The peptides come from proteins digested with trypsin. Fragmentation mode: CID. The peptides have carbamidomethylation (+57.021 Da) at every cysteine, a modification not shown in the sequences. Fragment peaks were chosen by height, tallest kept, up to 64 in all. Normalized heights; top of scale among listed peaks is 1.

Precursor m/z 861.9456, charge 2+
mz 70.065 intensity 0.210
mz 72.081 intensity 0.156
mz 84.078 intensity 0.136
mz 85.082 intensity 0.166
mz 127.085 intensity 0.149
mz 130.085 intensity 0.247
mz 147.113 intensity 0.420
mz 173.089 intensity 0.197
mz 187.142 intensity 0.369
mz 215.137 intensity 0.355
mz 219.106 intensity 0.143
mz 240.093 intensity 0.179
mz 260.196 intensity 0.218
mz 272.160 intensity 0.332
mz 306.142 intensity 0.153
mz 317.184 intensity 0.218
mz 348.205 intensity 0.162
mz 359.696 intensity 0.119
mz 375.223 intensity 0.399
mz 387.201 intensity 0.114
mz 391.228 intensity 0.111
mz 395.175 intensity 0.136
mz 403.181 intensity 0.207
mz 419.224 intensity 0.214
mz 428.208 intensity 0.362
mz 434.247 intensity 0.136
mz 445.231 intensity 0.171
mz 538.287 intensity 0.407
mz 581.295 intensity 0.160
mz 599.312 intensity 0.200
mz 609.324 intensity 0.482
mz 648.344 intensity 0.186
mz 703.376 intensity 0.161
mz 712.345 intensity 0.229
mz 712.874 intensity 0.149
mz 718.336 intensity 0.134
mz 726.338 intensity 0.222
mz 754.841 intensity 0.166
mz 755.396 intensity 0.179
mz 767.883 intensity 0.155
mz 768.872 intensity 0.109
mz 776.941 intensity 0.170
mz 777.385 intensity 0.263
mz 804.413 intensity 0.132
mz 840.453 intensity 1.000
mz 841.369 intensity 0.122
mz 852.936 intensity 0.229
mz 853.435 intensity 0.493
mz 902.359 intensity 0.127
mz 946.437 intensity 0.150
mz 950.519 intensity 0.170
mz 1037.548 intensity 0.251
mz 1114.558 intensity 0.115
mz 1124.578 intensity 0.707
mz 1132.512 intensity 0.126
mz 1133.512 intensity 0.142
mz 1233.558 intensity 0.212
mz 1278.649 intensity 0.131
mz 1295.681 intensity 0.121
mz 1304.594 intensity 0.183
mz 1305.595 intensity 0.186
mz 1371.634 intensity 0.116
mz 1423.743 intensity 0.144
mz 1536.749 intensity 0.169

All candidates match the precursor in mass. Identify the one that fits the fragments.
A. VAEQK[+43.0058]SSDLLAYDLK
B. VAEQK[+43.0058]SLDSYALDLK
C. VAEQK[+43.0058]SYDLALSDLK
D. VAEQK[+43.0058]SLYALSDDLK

The answer is A.

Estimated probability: 0.90
Labelled peaks: immonium V (72.08); y1-NH3 (130.09); y1 (147.11); y2 (260.20); a3 (272.16); y3 (375.22); internal QK[+43.0058]S (387.20); internal SSDL (403.18); b4 (428.21); y4 (538.29); b5-H2O (581.30); b5 (599.31); y5 (609.32); y11^2 (648.34); y12-H2O^2 (703.38); y13-H2O^2 (767.88); precursor-H2O^2 (852.94); precursor-NH3^2 (853.44); y8 (950.52); y9 (1037.55); b10 (1114.56); y10 (1124.58); y11-NH3 (1278.65); y11 (1295.68); y12 (1423.74)